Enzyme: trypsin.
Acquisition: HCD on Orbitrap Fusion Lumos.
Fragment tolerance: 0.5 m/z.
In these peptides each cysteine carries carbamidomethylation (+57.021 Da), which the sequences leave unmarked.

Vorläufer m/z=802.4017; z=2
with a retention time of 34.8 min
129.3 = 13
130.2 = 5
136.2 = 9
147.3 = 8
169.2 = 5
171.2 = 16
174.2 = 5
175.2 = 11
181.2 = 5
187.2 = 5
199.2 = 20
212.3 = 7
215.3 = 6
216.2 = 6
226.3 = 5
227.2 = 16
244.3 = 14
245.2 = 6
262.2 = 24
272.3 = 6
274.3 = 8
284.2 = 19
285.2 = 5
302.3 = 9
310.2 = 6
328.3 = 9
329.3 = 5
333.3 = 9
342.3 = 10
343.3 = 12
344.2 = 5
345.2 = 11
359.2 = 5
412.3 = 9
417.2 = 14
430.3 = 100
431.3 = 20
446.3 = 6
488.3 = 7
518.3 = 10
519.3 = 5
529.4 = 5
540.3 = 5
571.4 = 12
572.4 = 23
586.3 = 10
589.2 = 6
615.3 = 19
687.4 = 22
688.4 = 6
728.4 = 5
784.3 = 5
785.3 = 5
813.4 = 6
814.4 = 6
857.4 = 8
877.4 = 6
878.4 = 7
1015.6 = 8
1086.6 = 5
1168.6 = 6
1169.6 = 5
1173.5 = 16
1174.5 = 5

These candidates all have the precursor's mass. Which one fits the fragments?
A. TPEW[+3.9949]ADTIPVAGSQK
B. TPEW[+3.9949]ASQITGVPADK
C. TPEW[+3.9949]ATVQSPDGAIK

B - TPEW[+3.9949]ASQITGVPADK.

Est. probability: 90%
Fragment annotation:
- y4, 430.3
- y2, 262.2
- y7, 687.4
- y4 M+1, 431.3
- b2, 199.2
- a2, 171.2
- y2-H2O, 244.3
- y1-H2O, 129.3
- b5-H2O, 571.4
- y6, 586.3
- b4, 518.3
- y3, 333.3
- y4-H2O, 412.3
- b3, 328.3
- y1, 147.3
- y10, 1015.6
- y7 M+1, 688.4
- b5, 589.2
- b3-H2O, 310.2
- y5, 529.4
- b2-H2O, 181.2
- y11, 1086.6